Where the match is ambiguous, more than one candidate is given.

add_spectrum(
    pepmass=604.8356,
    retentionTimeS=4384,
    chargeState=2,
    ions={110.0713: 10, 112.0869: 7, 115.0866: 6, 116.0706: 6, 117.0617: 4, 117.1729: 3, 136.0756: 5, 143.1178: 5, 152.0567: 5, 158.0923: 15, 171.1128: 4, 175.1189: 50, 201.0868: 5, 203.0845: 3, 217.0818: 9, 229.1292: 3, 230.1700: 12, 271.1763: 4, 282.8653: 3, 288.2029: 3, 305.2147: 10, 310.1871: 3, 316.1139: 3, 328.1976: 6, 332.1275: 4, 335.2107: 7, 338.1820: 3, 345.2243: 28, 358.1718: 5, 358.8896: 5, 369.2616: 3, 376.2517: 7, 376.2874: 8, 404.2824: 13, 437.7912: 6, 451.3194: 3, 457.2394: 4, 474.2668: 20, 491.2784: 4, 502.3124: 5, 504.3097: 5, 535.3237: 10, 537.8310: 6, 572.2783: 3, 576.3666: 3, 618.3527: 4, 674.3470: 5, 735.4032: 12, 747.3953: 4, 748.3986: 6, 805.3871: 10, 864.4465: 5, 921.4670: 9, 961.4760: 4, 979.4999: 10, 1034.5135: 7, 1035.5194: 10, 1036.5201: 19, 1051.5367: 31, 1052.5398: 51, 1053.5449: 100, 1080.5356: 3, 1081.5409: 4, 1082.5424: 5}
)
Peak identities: 112.0869 -> immonium R-NH3; 158.0923 -> y1-NH3; 175.1189 -> y1; 271.1763 -> y2-NH3; 288.2029 -> y2; 305.2147 -> cleaved tag; 316.1139 -> EEG internal; 328.1976 -> y3-NH3; 332.1275 -> MAE internal; 345.2243 -> y3; 376.2874 -> a1; 404.2824 -> b1; 457.2394 -> y4-NH3; 474.2668 -> y4; 535.3237 -> b2; 674.3470 -> y6; 735.4032 -> b4; 805.3871 -> y7; 864.4465 -> b5; 921.4670 -> b6
Top candidate: (+304.21)-VMAEEGLR, very high, 99%
PTMs: a TMTpro tag on the N-terminus
Elemental formula: C45[13C]7H90N12[15N]2O16S
Calculated monoisotopic mass: 1207.6555 Da
Mass error: +0.9 ppm
Share of listed intensity explained: 36%
Source protein: Phosphatidylserine lipase ABHD16A (ABHD16A, O95870)
Protein positions: 461-468
Precursor neutral mass: 1207.657 Da

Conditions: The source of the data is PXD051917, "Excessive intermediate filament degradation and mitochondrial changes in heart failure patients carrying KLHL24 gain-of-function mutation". The sample under study is from Homo sapiens. Digested with trypsin. Fragmentation by HCD; spectra measured on Orbitrap Exploris 480.